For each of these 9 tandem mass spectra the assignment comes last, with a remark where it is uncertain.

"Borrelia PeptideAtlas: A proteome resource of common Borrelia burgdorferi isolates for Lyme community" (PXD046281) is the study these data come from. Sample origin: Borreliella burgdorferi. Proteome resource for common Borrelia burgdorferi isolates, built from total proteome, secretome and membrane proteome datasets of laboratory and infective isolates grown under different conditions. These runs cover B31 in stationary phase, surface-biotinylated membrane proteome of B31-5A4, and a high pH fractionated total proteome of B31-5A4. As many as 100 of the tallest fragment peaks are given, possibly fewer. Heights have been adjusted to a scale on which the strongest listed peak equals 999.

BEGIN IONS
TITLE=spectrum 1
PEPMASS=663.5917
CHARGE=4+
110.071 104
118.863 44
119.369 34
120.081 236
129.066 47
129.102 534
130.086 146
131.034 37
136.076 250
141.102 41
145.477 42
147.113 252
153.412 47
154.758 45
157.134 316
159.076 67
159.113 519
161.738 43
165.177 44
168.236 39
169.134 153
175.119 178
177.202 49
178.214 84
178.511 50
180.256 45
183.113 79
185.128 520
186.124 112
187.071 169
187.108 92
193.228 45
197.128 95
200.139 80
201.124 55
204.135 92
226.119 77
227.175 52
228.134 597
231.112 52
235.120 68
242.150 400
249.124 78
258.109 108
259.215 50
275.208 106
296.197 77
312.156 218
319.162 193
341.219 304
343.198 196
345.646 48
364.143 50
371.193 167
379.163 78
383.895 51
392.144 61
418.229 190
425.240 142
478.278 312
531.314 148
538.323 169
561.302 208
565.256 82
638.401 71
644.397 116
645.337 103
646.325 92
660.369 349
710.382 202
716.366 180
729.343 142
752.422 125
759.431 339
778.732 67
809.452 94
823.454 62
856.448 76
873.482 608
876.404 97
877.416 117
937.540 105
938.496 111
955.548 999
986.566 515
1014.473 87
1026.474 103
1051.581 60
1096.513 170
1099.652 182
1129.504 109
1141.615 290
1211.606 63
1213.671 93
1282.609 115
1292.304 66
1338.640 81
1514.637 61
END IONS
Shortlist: none found
Measured neutral mass: 2650.338 Da

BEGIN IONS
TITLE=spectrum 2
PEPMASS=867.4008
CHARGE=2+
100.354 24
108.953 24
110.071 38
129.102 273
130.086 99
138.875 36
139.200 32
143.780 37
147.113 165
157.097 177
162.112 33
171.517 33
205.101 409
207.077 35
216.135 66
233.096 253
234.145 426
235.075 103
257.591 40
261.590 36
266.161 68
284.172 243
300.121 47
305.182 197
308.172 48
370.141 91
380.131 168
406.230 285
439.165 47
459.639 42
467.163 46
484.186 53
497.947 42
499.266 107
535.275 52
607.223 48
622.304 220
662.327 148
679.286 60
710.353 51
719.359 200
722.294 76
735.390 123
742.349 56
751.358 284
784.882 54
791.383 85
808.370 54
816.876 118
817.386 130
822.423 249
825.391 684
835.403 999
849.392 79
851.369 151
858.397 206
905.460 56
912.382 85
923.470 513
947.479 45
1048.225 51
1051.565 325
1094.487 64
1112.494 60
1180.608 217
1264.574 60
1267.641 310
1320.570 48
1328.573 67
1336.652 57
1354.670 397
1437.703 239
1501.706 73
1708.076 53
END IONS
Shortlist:
* TMM(+15.99)SSEKTSLSETASK - 99%
Modifications: oxidation on M3
Molecular formula: C68H120N18O30S2
Measured neutral mass: 1732.787 Da
Stretches of unproven order: none
Peak annotations:
129.10 y1-H2O
130.09 y1-NH3
147.11 y1
205.10 a2
207.08 M(+15.99)S-CO internal
216.14 y2-H2O
233.10 b2
234.15 y2
235.08 M(+15.99)S internal
305.18 y3
380.13 b3
406.23 y4
439.17 a4
467.16 b4
535.28 y5
622.30 y6
719.36 y14-CH4SO++
735.39 y7
742.35 y14-H2O++
751.36 y14++
784.88 y15-CH4SO++
808.37 y15-NH3++
816.88 y15++
817.39 y15++ M+1
822.42 y8
835.40 parent-CH4SO++
858.40 parent-H2O++
905.46 y9-H2O
912.38 b8
923.47 y9
1051.57 y10
1094.49 b10-H2O
1112.49 b10
1180.61 y11
1264.57 b12-CH4SO
1267.64 y12
1328.57 b12
1336.65 y13-H2O
1354.67 y13
1437.70 y14-CH4SO
1501.71 y14

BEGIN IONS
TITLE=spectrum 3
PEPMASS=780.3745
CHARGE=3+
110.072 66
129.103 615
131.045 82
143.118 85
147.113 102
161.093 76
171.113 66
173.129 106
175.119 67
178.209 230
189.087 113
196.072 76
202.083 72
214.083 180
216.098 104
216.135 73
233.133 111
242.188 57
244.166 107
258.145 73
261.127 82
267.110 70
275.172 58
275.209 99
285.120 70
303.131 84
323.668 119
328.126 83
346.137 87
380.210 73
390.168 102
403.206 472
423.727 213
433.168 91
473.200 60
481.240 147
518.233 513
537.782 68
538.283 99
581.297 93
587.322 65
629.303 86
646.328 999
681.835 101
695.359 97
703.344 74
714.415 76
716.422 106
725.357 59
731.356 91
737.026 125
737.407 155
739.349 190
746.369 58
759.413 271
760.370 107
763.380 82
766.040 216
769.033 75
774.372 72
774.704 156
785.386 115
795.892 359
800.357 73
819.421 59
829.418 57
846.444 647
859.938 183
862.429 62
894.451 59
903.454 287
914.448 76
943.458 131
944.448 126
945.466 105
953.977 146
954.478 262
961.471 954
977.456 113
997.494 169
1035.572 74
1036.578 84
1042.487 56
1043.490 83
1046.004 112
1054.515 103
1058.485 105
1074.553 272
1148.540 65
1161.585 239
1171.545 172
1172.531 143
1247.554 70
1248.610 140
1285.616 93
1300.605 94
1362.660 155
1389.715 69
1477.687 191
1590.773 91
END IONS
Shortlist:
* (+42.01)-STN(+0.98)STSKLDNSSLDSIKDNNR - 80%
* (+42.01)-STNSTSKLDNSSLDSIKDNNR isolated at M+1 - 20%
The 1 Da shift has two readings: isotope or deamidation.
Measured neutral mass: 2338.102 Da
Peak annotations, assuming the first:
161.09 ST-CO internal
175.12 y1
189.09 ST internal
202.08 NS internal
216.14 SK internal
242.19 KL internal
323.67 y5++
380.21 y6++
403.21 y3
423.73 y7++
481.24 y8++
518.23 y4
537.78 y9++
581.30 y10++
629.30 y5-NH3
646.33 y5
681.84 y12++
739.35 y13++
759.41 y6
774.37 parent-H2O+++
774.70 parent-NH3+++
795.89 y14++
829.42 y7-NH3
846.44 y7
859.94 y15++
894.45 y16-H2O++
903.45 y16++
943.46 y8-H2O
944.45 y8-NH3
945.47 y17-NH3++
953.98 y17++
954.48 y17++ M+1
961.47 y8
997.49 y18++
1046.00 y19-H2O++
1074.55 y9
1161.59 y10
1248.61 y11
1362.66 y12
1477.69 y13
1590.77 y14

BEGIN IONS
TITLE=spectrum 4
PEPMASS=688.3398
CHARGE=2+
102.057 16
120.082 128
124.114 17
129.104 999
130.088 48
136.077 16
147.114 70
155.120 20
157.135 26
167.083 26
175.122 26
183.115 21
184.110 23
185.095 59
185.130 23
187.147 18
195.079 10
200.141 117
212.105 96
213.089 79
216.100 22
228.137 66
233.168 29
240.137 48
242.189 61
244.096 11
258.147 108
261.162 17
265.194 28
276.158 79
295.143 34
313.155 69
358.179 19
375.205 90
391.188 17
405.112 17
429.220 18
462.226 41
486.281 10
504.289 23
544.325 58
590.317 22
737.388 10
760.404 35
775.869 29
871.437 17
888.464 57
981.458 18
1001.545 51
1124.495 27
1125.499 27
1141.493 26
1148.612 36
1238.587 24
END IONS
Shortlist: unidentified
Measured neutral mass: 1374.665 Da

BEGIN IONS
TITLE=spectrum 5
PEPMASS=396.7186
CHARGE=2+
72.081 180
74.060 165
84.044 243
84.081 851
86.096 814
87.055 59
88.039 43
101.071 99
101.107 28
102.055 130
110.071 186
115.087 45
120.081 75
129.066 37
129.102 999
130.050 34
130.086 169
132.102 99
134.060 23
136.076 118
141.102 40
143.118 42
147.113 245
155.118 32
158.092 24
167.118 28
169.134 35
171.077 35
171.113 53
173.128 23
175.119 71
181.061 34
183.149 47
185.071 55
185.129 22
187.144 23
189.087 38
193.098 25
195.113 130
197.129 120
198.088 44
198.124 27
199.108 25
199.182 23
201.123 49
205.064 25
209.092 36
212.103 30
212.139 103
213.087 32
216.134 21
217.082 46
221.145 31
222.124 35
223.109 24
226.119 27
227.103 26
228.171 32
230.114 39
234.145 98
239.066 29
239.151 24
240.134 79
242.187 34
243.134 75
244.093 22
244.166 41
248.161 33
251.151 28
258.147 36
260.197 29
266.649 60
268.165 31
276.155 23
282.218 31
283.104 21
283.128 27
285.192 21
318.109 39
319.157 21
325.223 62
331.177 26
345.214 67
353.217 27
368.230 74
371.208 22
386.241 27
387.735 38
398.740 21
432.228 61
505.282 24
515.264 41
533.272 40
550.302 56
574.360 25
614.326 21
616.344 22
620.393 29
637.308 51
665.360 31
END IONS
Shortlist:
* KVGM(+15.99)TQI - 99%
Modifications: oxidation on M4
Molecular formula: C33H61N9O11S
Measured neutral mass: 791.423 Da
Stretches of unproven order: K1-V2
Peak annotations:
72.08 V immonium
74.06 T immonium
84.04 Q-NH3 immonium
84.08 K-NH3 immonium
86.10 L/I immonium
101.07 Q immonium
101.11 a1
132.10 y1
228.17 b2
243.13 y2-NH3
268.17 b3-NH3
285.19 b3
368.23 b4-CH4SO
432.23 b4
505.28 a5
515.26 b5-H2O
533.27 b5

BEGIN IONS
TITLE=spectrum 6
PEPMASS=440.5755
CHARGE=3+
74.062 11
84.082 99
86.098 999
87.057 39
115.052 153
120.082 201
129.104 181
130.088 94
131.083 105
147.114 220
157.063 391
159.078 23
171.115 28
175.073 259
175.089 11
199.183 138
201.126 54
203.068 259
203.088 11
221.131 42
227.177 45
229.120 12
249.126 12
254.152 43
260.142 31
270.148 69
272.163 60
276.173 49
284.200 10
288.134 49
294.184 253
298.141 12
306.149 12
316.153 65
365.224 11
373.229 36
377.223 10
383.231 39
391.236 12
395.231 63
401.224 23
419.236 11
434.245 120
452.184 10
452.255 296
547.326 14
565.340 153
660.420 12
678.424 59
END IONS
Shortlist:
* (+42.01)-NIFNTGQKIN(+0.98)K - 75%
* (+42.01)-NIFNTGQ(+0.98)KINK - 15%
* (+42.01)-NIFN(+0.98)TGQKINK - 5%
The site of the modification is ambiguous.
Measured neutral mass: 1318.705 Da
Peak annotations, assuming the first:
74.06 y1++
84.08 K-NH3 immonium
86.10 L/I immonium
87.06 N immonium
120.08 F immonium
129.10 y1-H2O
130.09 y1-NH3
131.08 TG-CO internal
147.11 y1
157.06 b1
159.08 TG internal
201.13 IN(+0.98)-CO internal
229.12 IN(+0.98) internal
270.15 b2
395.23 y7++
452.26 y8++

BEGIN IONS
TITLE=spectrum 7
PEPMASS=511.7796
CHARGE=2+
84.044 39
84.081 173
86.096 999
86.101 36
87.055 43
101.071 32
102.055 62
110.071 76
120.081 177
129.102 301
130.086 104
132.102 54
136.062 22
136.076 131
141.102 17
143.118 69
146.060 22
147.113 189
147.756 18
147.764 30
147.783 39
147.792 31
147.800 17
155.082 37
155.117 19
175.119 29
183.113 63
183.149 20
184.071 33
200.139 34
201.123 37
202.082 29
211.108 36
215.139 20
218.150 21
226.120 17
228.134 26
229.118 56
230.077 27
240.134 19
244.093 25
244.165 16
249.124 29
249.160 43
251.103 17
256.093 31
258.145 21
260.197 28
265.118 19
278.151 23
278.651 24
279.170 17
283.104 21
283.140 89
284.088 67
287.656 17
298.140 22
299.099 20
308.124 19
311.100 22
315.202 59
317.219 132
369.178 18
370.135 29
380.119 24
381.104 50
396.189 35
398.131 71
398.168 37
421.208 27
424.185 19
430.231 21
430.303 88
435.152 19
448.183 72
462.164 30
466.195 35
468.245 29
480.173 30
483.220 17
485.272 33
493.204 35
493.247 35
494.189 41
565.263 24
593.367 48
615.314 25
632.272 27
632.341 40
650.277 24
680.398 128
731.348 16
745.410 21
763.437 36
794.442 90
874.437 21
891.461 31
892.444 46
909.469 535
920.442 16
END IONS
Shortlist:
* LN(+0.98)NSYIGIK - 98%
Modifications: deamidation on N2
Molecular formula: C46H75N11O15
Measured neutral mass: 1021.545 Da
Stretches of unproven order: none
Peak annotations:
84.08 K-NH3 immonium
86.10 L/I immonium
87.06 N immonium
129.10 y1-H2O
130.09 y1-NH3
136.08 Y immonium
147.11 y1
184.07 NS-H2O internal
201.12 a2
202.08 NS internal
211.11 b2-H2O
229.12 b2
230.08 N(+0.98)N internal
251.10 SY internal
260.20 y2
317.22 y3
421.21 SYIG internal
430.30 y4
480.17 N(+0.98)NSY internal
593.37 y5
680.40 y6
794.44 y7
891.46 y8-H2O
892.44 y8-NH3
909.47 y8

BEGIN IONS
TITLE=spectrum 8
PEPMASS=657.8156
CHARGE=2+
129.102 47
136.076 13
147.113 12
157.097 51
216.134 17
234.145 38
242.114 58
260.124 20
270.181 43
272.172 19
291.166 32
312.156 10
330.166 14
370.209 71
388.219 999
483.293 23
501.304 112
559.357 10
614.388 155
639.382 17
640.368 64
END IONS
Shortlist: unassigned
Measured neutral mass: 1313.617 Da

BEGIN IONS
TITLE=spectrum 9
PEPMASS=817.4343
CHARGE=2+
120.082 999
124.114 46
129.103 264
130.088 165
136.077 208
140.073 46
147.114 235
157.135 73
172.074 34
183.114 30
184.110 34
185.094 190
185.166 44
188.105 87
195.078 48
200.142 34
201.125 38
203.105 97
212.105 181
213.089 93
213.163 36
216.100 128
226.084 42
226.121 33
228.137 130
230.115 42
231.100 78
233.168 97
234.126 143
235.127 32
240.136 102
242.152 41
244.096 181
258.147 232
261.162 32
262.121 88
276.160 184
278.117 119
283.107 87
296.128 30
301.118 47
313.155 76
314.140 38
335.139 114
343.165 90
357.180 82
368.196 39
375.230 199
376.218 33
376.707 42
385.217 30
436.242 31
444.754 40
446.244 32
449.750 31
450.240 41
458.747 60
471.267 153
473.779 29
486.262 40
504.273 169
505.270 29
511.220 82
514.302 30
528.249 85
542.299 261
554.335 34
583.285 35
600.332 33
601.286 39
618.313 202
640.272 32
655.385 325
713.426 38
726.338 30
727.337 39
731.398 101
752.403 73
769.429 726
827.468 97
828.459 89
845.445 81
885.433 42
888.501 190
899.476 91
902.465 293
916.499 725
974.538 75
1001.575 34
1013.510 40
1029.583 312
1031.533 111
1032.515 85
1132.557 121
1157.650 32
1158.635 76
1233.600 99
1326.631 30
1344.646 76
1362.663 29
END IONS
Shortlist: none found
Measured neutral mass: 1632.854 Da